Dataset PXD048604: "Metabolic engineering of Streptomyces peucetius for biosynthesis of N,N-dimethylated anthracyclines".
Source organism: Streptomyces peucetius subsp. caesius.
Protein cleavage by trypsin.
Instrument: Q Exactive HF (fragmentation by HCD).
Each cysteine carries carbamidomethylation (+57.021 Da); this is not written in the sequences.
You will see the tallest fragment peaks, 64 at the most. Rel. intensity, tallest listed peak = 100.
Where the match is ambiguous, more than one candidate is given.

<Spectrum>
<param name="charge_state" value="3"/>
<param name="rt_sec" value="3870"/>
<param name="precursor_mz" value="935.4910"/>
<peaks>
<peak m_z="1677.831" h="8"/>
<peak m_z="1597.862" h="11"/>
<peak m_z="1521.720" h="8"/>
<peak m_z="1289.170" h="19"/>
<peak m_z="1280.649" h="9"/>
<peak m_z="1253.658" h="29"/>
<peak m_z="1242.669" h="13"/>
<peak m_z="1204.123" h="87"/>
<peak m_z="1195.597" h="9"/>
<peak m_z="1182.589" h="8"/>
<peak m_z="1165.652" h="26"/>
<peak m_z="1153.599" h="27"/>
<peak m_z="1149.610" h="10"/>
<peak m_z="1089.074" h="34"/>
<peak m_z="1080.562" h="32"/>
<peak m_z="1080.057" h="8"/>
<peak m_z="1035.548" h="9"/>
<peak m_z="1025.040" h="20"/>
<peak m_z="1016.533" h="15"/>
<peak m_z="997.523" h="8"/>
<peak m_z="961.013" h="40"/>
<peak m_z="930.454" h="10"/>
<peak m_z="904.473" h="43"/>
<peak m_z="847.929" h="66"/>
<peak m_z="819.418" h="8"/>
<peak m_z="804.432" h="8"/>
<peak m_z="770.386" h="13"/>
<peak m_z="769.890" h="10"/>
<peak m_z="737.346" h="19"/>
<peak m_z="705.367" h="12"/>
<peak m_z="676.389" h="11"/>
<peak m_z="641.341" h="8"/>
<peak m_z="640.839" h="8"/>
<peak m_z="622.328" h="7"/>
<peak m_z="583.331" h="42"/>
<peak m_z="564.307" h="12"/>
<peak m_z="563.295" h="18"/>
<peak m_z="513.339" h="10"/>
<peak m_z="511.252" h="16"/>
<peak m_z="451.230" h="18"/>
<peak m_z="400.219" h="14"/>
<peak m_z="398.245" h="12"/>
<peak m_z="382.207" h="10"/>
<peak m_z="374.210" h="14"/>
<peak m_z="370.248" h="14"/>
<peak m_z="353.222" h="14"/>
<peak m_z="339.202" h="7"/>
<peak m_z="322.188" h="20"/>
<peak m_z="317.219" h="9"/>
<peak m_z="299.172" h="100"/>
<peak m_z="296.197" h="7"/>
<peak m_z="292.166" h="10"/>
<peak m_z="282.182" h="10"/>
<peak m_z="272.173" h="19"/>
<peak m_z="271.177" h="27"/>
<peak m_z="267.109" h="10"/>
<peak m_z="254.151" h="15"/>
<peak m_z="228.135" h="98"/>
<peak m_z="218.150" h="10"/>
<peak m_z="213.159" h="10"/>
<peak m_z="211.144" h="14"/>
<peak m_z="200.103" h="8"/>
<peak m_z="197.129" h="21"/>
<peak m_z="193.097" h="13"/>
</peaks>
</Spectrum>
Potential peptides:
* GAVAVTEQQLLGVEEDLGYRLPGAYR: 99%
PTMs: none
Formula: C124H198N34O40
Error: +0.3 ppm
Explained intensity: 72%
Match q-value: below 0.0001
Neutral mass: 2803.451 Da
Order not shown by the fragments: G1-V3, L17-R20, P22-R26
What each peak is: 299.17: b4, 228.14: b3, 1204.12: y21 2+, 847.93: y15 2+, 904.47: y16 2+, 583.33: y10 2+, 961.01: y17 2+, 1089.07: y19 2+, 1080.56: y19-NH3 2+, 1253.66: y22 2+, 1153.60: y20 2+, 271.18: a4, 1165.65: y10, 1025.04: y18 2+, 1289.17: y23 2+, 563.30: y5, 1016.53: y18-NH3 2+, 211.14: internal-LP, 370.25: a5, 770.39: y13 2+ isotope, 705.37: y12 2+, 398.25: b5, 676.39: y6, 769.89: y13 2+, 1149.61: b12-H2O, 1035.55: y9-NH3, 1195.60: y21-NH3 2+, 1080.06: y19-H2O 2+, 1677.83: y15-NH3, 997.52: b10, 641.34: y11 2+ isotope, 640.84: y11 2+, 819.42: y14 2+, 1521.72: y13-NH3, 339.20: internal-LPGA